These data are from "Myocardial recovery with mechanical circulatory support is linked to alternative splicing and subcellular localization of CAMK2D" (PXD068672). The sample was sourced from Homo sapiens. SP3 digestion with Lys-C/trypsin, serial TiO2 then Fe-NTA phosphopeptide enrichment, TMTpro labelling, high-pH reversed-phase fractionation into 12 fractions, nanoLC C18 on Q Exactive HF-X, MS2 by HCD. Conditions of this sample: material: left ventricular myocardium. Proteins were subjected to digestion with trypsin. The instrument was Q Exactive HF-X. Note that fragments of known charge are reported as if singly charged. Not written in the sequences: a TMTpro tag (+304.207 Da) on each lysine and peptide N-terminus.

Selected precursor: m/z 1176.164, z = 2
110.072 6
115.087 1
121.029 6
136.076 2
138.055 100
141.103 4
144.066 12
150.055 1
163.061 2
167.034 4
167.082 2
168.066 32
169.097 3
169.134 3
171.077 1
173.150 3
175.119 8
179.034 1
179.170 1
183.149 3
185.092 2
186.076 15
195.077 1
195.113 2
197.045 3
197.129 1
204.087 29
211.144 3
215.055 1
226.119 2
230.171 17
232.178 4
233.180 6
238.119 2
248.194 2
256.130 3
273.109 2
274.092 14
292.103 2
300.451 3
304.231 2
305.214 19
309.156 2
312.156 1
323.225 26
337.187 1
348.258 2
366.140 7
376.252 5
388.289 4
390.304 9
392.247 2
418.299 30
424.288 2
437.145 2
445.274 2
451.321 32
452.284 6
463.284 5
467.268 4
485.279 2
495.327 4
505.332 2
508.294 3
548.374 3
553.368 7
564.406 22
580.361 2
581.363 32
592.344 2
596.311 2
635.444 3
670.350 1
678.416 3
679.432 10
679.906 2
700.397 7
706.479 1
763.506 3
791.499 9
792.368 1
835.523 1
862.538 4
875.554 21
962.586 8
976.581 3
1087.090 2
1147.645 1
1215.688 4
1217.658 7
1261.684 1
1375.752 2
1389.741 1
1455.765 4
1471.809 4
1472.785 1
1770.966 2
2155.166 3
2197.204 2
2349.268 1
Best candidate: LYPIANGNNQSPVDIK
Match probability: 99%
Modified residues: only the fixed ones
Chemical formula: C93[13C]14H173N23[15N]4O31
Calculated mass: 2350.3142 Da
Explained intensity: 33%
Bond coverage: 13 of 15
Organism: Homo sapiens
Order not fixed by the main ion series: G7-N8, P12-V13
Identified fragments: immonium Y (136.076), whole tag (305.214), int PVD (312.156), a1 (390.304), b1 (418.299), y1 (451.321), a2 (553.368), y2 (564.406), b2 (581.363), b3 (678.416), y3 (679.432), a4 (763.506), b4 (791.499), b5 (862.538), y5 (875.554), y6 (962.586), b6 (976.581), b8 (1147.645), b9 (1261.684), y10 (1375.752), b10 (1389.741), y14 (1770.966)